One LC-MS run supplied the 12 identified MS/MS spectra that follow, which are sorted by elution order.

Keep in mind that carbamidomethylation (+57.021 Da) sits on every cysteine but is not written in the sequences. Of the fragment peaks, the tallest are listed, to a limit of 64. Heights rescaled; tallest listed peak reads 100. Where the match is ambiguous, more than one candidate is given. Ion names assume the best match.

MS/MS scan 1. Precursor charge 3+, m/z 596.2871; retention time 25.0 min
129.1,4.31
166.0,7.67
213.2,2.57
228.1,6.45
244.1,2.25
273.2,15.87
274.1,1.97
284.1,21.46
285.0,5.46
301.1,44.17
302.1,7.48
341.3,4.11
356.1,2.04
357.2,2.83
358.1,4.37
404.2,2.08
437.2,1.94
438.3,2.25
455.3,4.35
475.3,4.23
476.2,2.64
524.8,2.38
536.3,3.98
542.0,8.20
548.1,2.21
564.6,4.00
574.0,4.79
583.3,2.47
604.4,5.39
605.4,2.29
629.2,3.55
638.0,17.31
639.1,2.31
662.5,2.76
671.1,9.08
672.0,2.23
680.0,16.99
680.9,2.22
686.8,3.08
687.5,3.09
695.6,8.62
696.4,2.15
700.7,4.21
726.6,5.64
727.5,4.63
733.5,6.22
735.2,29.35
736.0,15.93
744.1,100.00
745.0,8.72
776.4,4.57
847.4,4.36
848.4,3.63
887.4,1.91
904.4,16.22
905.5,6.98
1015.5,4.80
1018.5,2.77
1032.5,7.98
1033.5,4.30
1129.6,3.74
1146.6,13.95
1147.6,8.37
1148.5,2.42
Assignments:
  129.1 y1-H2O
  273.2 a2
  284.1 b2-NH3
  301.1 b2
  404.2 y3
  475.3 y4
  574.0 y10^2
  604.4 y5
  605.4 y5 isotope
  638.0 y11^2
  695.6 y12^2
  733.5 y6
  735.2 y13-H2O^2 or y13-NH3^2
  744.1 y13^2
  847.4 y7
  904.4 y8
  905.5 y8 isotope
  1015.5 y9-NH3
  1032.5 y9
  1033.5 y9 isotope
  1129.6 y10-NH3
  1146.6 y10
  1147.6 y10 isotope
Match: YHPDKNQGNEEATRK
Assignment confidence: near certain, 99%
Other candidates: -
PTMs: none

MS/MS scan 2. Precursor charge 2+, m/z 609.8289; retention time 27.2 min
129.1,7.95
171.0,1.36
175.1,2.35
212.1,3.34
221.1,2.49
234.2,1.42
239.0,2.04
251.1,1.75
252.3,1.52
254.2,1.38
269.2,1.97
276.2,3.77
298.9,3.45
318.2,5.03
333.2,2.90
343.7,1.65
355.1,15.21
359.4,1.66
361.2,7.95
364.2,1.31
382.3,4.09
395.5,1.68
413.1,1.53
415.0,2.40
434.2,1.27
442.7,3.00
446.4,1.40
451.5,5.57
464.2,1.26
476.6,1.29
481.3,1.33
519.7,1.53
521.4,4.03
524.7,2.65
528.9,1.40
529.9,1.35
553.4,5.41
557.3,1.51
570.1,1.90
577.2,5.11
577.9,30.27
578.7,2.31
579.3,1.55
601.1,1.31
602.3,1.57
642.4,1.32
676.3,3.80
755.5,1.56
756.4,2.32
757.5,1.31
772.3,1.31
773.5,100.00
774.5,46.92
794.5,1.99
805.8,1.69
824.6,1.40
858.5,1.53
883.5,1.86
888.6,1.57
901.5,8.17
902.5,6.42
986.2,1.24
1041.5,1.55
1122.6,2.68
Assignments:
  175.1 y1
  318.2 b3
  361.2 y3
  451.5 y8^2
  524.7 y9^2
  553.4 y10^2
  577.2 y5
  676.3 y6
  756.4 y7-NH3
  757.5 y7-NH3 isotope
  773.5 y7
  774.5 y7 isotope
  901.5 y8
Match: LGM(ox)KPVTDVSR
Assignment confidence: near certain, 99%
Other candidates: -
PTMs: oxidation on M3

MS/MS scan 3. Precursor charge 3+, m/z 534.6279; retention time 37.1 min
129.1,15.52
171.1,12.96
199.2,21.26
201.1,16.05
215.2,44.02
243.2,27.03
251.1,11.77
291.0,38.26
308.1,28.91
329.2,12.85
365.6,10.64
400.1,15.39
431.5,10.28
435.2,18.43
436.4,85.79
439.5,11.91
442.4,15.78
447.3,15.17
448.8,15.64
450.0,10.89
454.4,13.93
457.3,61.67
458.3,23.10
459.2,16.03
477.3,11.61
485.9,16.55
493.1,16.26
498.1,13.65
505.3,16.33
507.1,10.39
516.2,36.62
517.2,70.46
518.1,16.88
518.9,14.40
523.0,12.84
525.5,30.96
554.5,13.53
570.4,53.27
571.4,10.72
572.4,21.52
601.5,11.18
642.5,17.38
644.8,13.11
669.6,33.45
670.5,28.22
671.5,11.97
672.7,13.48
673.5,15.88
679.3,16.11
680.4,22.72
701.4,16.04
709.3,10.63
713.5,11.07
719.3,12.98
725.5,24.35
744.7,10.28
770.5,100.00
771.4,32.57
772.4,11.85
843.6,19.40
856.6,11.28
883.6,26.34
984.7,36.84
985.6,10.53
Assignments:
  129.1 y1-H2O
  215.2 a2
  243.2 b2
  442.4 y8^2
  457.3 y4
  493.1 y9^2
  517.2 b10^2
  570.4 y5
  571.4 y5 isotope
  601.5 y11^2
  644.8 y12^2
  669.6 y6
  680.4 y13^2
  701.4 b7-H2O
  719.3 b7
  770.5 y7
  771.4 y7 isotope
  883.6 y8
  984.7 y9
  985.6 y9 isotope
Match: LEASGCTLTVLPGRK
Assignment confidence: near certain, 99%
Other candidates: -
PTMs: only the fixed ones

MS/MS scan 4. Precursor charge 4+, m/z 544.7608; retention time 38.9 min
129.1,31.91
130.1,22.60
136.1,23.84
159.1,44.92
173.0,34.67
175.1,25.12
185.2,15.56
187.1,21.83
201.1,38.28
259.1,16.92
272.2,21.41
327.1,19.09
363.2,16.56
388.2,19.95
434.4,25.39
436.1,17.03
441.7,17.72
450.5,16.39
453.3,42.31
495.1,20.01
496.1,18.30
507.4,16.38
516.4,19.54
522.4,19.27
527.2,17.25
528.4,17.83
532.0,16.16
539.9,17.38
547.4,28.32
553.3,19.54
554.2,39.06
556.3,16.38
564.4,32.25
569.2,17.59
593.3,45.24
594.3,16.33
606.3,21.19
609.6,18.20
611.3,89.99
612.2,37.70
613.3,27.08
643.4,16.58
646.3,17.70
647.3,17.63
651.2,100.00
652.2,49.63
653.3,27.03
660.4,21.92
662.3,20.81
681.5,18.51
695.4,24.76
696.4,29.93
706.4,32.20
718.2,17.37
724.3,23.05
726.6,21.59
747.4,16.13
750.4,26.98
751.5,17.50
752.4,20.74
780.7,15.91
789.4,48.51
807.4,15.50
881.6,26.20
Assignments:
  136.1 Y immonium
  173.0 a2
  175.1 y1
  201.1 b2
  453.3 y3
  554.2 y4
  593.3 y5-H2O
  611.3 y5
  612.2 y5 isotope
  706.4 y6-H2O
  724.3 y6
  807.4 y7-H2O
Match: ISLDDTKHDYYTIGTYDR
Assignment confidence: very likely, 90%
Other candidates: -
PTMs: none

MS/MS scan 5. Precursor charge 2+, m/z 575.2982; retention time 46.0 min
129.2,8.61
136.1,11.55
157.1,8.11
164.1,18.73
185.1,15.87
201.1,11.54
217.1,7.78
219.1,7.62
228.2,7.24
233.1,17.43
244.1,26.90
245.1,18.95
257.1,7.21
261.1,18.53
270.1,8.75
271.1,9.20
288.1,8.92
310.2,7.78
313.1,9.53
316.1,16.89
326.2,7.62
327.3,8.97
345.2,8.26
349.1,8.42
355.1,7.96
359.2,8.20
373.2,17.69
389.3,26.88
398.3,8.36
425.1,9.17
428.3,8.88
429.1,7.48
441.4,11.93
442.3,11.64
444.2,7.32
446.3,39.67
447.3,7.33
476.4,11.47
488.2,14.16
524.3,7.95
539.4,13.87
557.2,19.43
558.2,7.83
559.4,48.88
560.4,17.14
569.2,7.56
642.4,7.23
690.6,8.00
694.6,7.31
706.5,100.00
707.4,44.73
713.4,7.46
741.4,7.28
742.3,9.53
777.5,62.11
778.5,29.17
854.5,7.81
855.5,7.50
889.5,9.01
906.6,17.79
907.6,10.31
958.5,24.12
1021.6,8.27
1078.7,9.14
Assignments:
  129.2 b2
  157.1 y1-H2O
  244.1 b3
  270.1 y2-H2O
  288.1 y2
  345.2 a4
  355.1 b4-H2O
  359.2 y3
  373.2 b4
  389.3 y7^2
  428.3 y4-H2O
  444.2 b5
  446.3 y4
  447.3 y4 isotope
  559.4 y5
  560.4 y5 isotope
  706.5 y6
  707.4 y6 isotope
  777.5 y7
  778.5 y7 isotope
  889.5 y8-NH3
  906.6 y8
  907.6 y8 isotope
  1021.6 y9
  1078.7 y10
Match: AGDEAFLSALR
Assignment confidence: near certain, 99%
Other candidates: -
PTMs: none

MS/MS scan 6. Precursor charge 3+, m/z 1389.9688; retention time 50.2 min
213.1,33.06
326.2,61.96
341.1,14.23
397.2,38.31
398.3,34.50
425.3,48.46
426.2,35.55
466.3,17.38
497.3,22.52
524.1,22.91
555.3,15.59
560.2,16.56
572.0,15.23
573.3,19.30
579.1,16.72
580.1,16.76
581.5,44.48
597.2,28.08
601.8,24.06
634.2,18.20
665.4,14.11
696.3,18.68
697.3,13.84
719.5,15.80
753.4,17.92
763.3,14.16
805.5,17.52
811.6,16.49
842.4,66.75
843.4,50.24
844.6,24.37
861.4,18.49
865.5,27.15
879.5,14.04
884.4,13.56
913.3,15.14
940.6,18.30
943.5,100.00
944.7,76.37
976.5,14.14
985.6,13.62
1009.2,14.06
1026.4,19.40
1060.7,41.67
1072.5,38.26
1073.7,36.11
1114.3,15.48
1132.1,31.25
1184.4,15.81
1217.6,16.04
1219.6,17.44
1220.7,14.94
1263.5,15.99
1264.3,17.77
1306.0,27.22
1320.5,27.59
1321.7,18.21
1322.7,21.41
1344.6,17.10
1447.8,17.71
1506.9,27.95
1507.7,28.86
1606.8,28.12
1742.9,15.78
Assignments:
  326.2 a4
  397.2 b9^2 or a5
  425.3 b5
  555.3 y5-H2O
  573.3 y5
  597.2 b7
  696.3 b8
  842.4 y8
  943.5 y9
  1072.5 y10
  1219.6 y11
  1220.7 y11 isotope
  1320.5 y12
  1321.7 y12 isotope
  1322.7 b26-H2O^2
  1447.8 b15-NH3
  1506.9 y14
  1507.7 y14 isotope
Match: QAPGAGDVPATIQEEDDDDDVPDLVVGETFETPATEEAPK
Assignment confidence: very likely, 90%
Other candidates: -
PTMs: none | Protein: Nascent polypeptide-associated complex subunit beta (At1g73230, Q9CAT7) | Organism: Arabidopsis thaliana

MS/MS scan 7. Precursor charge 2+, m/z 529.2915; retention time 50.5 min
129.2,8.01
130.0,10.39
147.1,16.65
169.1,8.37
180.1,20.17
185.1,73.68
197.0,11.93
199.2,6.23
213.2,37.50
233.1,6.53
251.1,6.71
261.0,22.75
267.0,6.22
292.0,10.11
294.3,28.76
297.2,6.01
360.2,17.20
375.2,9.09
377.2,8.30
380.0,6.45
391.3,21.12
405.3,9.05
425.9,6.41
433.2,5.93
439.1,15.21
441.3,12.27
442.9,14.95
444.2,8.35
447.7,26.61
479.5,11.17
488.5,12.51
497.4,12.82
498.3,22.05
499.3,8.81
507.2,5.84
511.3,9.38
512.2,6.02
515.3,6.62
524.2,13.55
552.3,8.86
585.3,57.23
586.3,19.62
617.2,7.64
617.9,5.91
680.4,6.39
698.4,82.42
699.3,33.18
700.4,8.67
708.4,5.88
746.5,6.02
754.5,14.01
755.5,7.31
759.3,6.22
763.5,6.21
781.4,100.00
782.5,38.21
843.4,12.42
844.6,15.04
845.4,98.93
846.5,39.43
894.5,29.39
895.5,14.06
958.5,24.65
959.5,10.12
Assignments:
  129.2 y1-H2O
  147.1 y1
  185.1 a2
  213.2 b2
  294.3 y2
  360.2 b3
  441.3 y3
  498.3 y4
  499.3 y4 isotope
  585.3 y5
  586.3 y5 isotope
  680.4 y6-H2O
  698.4 y6
  699.3 y6 isotope
  746.5 b7-H2O
  845.4 y7
  846.5 y7 isotope
  958.5 y8
  959.5 y8 isotope
Match: VLM(ox)LSGFFK
Assignment confidence: near certain, 99%
Other candidates: -
PTMs: oxidation on M3

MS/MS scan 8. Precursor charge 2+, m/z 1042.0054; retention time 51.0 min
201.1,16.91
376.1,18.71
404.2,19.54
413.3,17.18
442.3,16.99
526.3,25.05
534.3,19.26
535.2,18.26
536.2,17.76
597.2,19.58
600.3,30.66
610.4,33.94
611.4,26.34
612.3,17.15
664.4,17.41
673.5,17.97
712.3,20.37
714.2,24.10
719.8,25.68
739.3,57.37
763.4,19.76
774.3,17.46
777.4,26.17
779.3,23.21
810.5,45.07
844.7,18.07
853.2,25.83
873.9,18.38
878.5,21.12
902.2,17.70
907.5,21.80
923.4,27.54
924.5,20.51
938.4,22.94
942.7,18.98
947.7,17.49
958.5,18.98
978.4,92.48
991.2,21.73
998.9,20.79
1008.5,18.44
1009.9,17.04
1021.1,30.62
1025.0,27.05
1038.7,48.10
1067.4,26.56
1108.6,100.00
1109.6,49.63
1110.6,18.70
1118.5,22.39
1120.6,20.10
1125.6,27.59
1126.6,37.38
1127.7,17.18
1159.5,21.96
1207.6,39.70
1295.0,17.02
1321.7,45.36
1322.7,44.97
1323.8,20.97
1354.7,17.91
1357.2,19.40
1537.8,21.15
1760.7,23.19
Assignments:
  376.1 y3-NH3
  664.4 y6-H2O
  739.3 y7
  810.5 y8
  923.4 y9
  924.5 y9 isotope
  958.5 b9-NH3
  1108.6 y11
  1109.6 y11 isotope
  1207.6 y12
  1321.7 y13
  1322.7 y13 isotope
Match: VGEFNSQNVANIAGAFASMR
Assignment confidence: very likely, 90%
Other candidates: -
PTMs: none

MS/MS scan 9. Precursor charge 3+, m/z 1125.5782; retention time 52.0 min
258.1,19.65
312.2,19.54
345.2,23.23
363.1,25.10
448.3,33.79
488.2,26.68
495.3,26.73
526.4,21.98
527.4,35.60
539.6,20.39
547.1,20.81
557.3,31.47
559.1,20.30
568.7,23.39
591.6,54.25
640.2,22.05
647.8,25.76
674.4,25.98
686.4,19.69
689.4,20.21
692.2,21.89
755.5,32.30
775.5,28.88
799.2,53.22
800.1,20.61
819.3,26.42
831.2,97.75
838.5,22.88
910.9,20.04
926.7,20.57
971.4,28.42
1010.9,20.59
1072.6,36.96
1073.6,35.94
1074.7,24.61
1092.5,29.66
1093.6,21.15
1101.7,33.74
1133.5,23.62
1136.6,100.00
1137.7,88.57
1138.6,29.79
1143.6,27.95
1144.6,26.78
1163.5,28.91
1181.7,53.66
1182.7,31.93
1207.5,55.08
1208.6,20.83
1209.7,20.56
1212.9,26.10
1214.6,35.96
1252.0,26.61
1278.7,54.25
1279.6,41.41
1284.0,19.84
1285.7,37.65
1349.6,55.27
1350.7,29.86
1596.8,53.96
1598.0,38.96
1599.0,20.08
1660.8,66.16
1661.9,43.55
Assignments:
  345.2 b4-H2O
  363.1 b4 or y3-H2O
  495.3 y4
  568.7 y9^2
  692.2 b7-H2O
  755.5 y6
  831.2 y15^2
  1092.5 b11-H2O
  1093.6 b11-H2O isotope
  1133.5 y21^2
  1136.6 y9
  1137.7 y9 isotope
  1163.5 b12-H2O
  1181.7 b12
  1182.7 b12 isotope
  1207.5 y10
  1208.6 y10 isotope
  1278.7 y11
  1279.6 y11 isotope
  1284.0 y24^2
  1349.6 y12
  1350.7 y12 isotope
  1660.8 y15
  1661.9 y15 isotope
Match: FASGISM(ox)VTSLALAVSYPTLAAAPHM(ox)FINAYK
Assignment confidence: very likely, 90%
Other candidates: -
PTMs: oxidation on M7 and oxidation on M26

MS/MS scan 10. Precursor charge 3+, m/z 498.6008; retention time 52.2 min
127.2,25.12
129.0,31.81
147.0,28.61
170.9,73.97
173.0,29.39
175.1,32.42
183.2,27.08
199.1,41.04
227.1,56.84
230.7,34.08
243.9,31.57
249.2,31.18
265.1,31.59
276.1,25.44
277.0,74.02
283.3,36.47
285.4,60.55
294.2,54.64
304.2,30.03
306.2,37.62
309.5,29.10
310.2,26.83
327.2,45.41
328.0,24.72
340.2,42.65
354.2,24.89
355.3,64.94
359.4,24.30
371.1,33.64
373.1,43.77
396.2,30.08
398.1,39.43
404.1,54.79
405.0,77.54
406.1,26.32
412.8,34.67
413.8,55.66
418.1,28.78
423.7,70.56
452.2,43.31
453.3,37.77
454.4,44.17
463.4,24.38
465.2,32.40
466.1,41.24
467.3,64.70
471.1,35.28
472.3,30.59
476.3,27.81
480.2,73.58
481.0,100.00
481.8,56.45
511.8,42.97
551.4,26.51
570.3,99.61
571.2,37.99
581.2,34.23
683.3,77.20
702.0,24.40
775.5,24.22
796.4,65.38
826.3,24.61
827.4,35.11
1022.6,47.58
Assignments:
  147.0 y1
  173.0 b2
  276.1 b6-H2O^2 or y2-H2O
  285.4 b6^2
  294.2 y2
  373.1 b4
  463.4 y7^2
  511.8 y8^2
  570.3 y4
  571.2 y4 isotope
  683.3 y5
  796.4 y6
  1022.6 y8
Match: GDVTVPELIFEFK
Assignment confidence: near certain, 99%
Other candidates: -
PTMs: none

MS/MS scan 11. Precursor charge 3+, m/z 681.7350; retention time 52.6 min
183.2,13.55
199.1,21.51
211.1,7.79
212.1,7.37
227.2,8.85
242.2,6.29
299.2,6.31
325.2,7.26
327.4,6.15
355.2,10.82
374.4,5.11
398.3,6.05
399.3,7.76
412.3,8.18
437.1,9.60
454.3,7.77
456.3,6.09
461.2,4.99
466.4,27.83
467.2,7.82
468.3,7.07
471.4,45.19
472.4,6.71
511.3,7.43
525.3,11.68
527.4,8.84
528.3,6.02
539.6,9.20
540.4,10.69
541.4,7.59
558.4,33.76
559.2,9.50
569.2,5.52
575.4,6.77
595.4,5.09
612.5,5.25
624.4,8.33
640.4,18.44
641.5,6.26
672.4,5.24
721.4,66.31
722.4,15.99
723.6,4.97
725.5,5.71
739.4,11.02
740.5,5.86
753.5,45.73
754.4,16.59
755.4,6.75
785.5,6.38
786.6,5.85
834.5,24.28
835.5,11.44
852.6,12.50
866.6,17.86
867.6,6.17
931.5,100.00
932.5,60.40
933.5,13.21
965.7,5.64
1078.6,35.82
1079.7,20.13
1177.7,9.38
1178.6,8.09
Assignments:
  199.1 a2
  227.2 b2
  242.2 y2-H2O
  355.2 b4
  454.3 y4-NH3
  466.4 y8^2
  471.4 y4
  472.4 y4 isotope
  525.3 b6
  539.6 y9^2
  558.4 y5
  559.2 y5 isotope
  624.4 b7
  721.4 y6
  722.4 y6 isotope
  725.5 a8
  753.5 b8
  754.4 b8 isotope
  834.5 y7
  866.6 b9
  867.6 b9 isotope
  931.5 y8
  932.5 y8 isotope
  1078.6 y9
  1079.7 y9 isotope
  1177.7 y10
  1178.6 y10 isotope
Match: IIAGIGVEIVFPIYSPNIK
Assignment confidence: near certain, 99%
Other candidates: -
PTMs: none

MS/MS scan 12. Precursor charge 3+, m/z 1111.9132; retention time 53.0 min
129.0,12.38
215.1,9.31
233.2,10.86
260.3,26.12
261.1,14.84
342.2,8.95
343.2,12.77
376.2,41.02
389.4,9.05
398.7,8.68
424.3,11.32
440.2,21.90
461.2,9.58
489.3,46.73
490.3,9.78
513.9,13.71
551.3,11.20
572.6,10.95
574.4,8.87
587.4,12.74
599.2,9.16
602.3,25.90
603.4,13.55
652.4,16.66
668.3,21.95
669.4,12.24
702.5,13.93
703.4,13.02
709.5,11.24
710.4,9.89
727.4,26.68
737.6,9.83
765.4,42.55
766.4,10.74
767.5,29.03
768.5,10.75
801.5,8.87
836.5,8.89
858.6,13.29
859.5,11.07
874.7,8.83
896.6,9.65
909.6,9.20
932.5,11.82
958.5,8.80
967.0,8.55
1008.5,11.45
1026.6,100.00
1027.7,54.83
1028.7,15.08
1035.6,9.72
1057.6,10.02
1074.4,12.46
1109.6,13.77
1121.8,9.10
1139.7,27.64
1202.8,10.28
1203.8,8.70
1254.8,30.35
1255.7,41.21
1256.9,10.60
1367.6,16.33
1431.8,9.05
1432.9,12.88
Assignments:
  233.2 a2
  260.3 y2
  342.2 y3-NH3
  376.2 b3
  489.3 b4
  490.3 b4 isotope
  513.9 y10^2
  574.4 a5
  587.4 y5
  602.3 b5
  603.4 b5 isotope
  702.5 y6
  765.4 b6
  766.4 b6 isotope
  801.5 y7
  858.6 y8
  1008.5 y10-H2O
  1026.6 y10
  1027.7 y10 isotope
  1139.7 y11
  1254.8 y12
Match: M(ox)IDILYPTAQTIDSLM(ox)QLDLPAGVDVEVKL
Assignment confidence: near certain, 99%
Other candidates: -
PTMs: oxidation on M1 and oxidation on M16

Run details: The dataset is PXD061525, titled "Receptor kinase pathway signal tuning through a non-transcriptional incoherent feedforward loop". Biological source: Arabidopsis thaliana. Sample conditions: treatment: CLE45 peptide; material: roots; dose: 20 nM; time: 3 h treatment; extract: anti-GFP immunoprecipitate, gel lane 15-250 kDa. For digestion, trypsin was used. MS used: Orbitrap Fusion. Fragment tolerance: 0.5 m/z.